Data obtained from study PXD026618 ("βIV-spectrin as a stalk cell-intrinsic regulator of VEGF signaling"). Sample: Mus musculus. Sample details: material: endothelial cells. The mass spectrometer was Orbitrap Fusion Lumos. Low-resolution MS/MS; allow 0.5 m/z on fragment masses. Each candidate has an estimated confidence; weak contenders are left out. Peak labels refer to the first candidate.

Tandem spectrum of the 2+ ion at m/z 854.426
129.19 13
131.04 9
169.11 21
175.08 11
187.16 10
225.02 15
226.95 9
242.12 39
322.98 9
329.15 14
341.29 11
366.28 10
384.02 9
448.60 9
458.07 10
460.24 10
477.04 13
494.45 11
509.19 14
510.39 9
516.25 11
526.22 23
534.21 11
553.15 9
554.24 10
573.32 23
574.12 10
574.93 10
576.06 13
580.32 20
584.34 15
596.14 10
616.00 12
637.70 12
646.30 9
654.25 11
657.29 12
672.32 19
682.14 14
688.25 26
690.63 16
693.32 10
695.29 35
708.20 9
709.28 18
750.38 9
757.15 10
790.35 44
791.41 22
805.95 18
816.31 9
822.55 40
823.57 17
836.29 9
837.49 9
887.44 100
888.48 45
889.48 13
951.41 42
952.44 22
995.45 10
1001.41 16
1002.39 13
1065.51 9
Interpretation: no peptide assigned